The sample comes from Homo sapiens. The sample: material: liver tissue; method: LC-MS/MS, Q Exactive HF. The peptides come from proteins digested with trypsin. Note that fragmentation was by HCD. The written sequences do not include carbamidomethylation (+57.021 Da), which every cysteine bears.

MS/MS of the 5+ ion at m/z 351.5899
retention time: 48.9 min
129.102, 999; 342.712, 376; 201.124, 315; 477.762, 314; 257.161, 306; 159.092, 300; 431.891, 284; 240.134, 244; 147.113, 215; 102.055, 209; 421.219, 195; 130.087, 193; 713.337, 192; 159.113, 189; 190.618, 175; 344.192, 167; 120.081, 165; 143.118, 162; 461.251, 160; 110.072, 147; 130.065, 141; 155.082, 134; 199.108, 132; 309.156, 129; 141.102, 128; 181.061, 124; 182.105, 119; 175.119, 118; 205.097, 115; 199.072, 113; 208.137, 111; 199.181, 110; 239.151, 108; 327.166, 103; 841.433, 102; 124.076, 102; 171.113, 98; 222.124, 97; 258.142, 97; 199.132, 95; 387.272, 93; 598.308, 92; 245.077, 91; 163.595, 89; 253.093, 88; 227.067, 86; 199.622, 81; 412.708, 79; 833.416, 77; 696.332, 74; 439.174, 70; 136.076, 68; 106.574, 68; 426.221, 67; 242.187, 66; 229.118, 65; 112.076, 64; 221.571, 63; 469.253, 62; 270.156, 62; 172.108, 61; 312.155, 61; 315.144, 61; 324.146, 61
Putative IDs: {"KQSVEDILKDHWQK": "very high"}
Error: -1.6 ppm | Matched intensity: 49% | Cleavages seen: 8 of 13 | Taxon: Homo sapiens | Measured neutral mass: 1752.913 Da | Order not shown by the fragments: K1-Q2, V4-I7, W12-Q13
Matched peaks: y1 at 147.113, y3 at 461.251, y4 at 598.308, y5 at 713.337, y6 at 841.433, y6^2+ at 421.219, y7^2+ at 477.762, b2 at 257.161, b3 at 344.192, y1-18 at 129.102, y1-17 at 130.087, y2-17 at 258.142, y6-17^2+ at 412.708, y7-17^2+ at 469.253, b2-18 at 239.151, b2-17 at 240.134, b2-18^2+ at 120.081, b3-17 at 327.166, b3-18^2+ at 163.595, int. DHW at 439.174, E immonium at 102.055, H immonium at 110.072, W immonium at 159.092